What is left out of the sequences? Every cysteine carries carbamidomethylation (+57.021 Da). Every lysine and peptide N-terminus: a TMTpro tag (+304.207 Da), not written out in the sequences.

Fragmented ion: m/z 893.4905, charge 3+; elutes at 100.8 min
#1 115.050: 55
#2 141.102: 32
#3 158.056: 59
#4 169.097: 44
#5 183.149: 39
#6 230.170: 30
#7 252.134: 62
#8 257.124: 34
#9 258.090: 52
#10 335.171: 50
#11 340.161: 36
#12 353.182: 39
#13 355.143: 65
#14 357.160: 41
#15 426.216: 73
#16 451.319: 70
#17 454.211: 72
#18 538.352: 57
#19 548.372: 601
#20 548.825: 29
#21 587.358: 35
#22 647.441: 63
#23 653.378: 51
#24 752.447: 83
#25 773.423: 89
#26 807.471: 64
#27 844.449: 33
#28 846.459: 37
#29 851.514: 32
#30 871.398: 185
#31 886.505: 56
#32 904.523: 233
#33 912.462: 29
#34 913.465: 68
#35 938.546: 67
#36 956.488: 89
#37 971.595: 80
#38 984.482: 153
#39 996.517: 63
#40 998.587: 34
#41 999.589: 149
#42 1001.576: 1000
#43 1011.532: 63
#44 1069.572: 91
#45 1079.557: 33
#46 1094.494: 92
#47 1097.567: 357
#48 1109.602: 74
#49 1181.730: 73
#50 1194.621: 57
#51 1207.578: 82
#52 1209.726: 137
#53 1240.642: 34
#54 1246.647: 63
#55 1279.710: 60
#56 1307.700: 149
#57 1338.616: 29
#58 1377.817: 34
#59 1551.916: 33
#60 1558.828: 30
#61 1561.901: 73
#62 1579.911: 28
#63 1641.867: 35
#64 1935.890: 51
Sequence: RGS(+79.97)ADIIPLPATTPPCVPK - 0.99
Molecular formula: C104[13C]14H199N26[15N]4O35PS
Share of listed intensity explained: 69%
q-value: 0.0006
Source protein: SH3 and PX domains 2A (Sh3pxd2a, A0ABK0LP68)
Protein positions: 810-828
Observed mass: 2677.450 Da
Fragment ions: y_1 = 451.319; y_2 = 548.372; y_3 = 647.441; y_4 = 807.471; y_5 = 904.523; y_6 = 1001.576; b_5 = 871.398; b_6 = 984.482; b_7 = 1097.567; b_8 = 1194.621; b_9 = 1307.700; b_3-98 = 587.358; b_5-98 = 773.423; b_6-98 = 886.505; b_7-98 = 999.589; b_7-18 = 1079.557; b_8-98^2 = 548.825; b_9-98 = 1209.726; b_11-98 = 1377.817; b_12-18 = 1558.828; b_13-98 = 1579.911; a_6 = 956.488; a_7 = 1069.572; a_9 = 1279.710; internal PA-28 = 141.102; internal PA = 169.097; internal PC = 258.090; internal PPC = 355.143; internal PCV = 357.160; internal PPCV = 454.211

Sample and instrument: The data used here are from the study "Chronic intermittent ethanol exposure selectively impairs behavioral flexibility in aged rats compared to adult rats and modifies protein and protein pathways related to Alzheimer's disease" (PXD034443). Source species: Rattus norvegicus. Recorded for this sample: material: hippocampus; time: young adult (8 weeks old at start); extract: phosphopeptide enrichment; tmt mix: ethanol gavage and water gavage rats; fraction: 10. The sample was digested using trypsin. Measured on Q Exactive HF.